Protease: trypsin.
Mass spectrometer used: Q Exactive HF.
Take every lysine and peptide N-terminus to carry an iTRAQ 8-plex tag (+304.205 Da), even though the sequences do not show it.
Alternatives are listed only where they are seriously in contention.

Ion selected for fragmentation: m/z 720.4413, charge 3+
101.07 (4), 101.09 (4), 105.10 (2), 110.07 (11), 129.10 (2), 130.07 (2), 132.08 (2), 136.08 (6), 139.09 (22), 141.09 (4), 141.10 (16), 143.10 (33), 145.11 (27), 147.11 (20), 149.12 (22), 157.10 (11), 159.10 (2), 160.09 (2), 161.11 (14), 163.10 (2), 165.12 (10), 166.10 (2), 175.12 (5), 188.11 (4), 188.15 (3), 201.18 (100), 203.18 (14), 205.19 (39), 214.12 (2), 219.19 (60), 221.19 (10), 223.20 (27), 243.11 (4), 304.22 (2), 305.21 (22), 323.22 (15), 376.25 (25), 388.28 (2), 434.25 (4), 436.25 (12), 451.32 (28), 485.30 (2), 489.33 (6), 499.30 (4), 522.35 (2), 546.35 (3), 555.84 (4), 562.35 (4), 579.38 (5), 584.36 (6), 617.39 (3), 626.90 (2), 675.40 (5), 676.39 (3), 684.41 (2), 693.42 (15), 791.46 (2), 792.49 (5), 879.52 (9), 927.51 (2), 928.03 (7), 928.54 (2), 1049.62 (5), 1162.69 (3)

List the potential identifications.
MKELGLSVNQK, probability 0.90

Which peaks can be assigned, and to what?
Q immonium 101.07
tag ion 305.21
b1+ 436.25
y1+ 451.32
b3++ 499.30
b4++ 555.84
y2-NH3+ 562.35
y2+ 579.38
b5++ 584.36
b7-H2O++ 675.40
y3-NH3+ 676.39
b7++ 684.41
y3+ 693.42
y4+ 792.49
y5+ 879.52
y7+ 1049.62

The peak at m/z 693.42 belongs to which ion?
You are looking at y3+ at m/z 693.42, which corresponds to the last 3 residues (NQK), charge 1+.

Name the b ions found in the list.
b1, b3, b4, b5 and b7.

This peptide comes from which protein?
Non-selective voltage-gated ion channel VDAC3 (A0A3Q1F717), residues 94 to 104 (not unique: other genes encoding it, 4).